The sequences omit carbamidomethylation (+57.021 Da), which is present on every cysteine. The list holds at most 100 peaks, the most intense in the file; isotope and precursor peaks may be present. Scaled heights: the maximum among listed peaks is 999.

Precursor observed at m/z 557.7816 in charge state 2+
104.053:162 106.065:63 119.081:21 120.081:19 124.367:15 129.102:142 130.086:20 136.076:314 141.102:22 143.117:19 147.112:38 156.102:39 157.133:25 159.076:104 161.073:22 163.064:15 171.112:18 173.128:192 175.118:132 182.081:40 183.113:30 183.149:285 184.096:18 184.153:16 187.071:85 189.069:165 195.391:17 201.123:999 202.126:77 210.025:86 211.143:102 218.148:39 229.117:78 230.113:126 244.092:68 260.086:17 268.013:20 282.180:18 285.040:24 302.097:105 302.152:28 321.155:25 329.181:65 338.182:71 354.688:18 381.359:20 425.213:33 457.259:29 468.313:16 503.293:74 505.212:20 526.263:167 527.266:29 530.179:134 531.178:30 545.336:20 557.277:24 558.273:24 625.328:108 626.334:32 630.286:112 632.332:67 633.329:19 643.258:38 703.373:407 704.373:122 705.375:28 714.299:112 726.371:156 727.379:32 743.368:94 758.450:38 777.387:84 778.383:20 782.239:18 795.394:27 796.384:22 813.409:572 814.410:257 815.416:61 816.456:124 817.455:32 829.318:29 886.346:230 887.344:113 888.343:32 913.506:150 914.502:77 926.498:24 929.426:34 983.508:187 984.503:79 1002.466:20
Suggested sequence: MGISTVTSYR (confidence 99%)
Molecular formula: C47H79N13O16S
Monoisotopic mass: 1113.5488 Da
Share of listed intensity explained: 33%
Bonds covered: 9 of 9
Precursor neutral mass: 1113.549 Da
Peak labels:
ion	m/z
imm. M	104.053
imm. Y	136.076
a2	161.073
y1	175.118
b2	189.069
b3	302.152
y2-NH3	321.155
y2	338.182
y6-H2O++	354.688
y3	425.213
y4	526.263
y4 M+1	527.266
y5	625.328
y5 M+1	626.334
y6	726.371
y6 M+1	727.379
y7-H2O	795.394
y7-NH3	796.384
y7	813.409
y7 M+1	814.410
y7 M+2	815.416
y8	926.498
y9	983.508
y9 M+1	984.503

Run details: Cleaved with trypsin. The measurements were made on Q Exactive.